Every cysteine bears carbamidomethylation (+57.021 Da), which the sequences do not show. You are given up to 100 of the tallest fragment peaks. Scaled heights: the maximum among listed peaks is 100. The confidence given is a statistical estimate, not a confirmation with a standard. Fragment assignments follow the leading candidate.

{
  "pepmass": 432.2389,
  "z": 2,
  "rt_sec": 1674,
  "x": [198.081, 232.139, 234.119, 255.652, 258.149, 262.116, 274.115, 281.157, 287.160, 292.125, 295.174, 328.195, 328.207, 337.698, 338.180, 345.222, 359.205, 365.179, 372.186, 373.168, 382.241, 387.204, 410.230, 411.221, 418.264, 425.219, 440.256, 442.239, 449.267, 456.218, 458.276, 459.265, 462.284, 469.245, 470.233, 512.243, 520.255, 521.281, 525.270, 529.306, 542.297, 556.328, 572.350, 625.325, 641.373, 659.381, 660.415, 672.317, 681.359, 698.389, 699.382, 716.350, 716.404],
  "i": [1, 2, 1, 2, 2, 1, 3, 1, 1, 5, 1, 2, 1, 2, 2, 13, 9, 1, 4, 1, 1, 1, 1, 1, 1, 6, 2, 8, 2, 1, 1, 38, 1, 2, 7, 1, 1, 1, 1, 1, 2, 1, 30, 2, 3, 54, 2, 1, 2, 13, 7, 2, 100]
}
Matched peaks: 232.139: y2+ +GR; 345.222: y3+ +I; 459.265: y4+ +N; 572.350: y5+ +L; 659.381: y6+ +S; 716.404: y7+ +G; 292.125: b3+ +FGS; 328.195: y3-NH3+; 442.239: y4-NH3+; 641.373: y6-H2O+; 698.389: y7-H2O+; 699.382: y7-NH3+; 274.115: b3-H2O+; 387.204: b4-H2O+; 372.186: int(GSLN)
Top hit: FGSLNIGR
Estimated confidence: confident, 99%
Mods: none
Mass error: -3.3 ppm
Intensity explained: 80%
Bonds covered: 6 of 7
Termini: one end was not made by the enzyme

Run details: The sample is from Caulobacter vibrioides NA1000. Recorded for this sample: strain: NA1000; medium: PYE. The peptides come from proteins digested with trypsin. Instrument for these spectra: timsTOF Pro.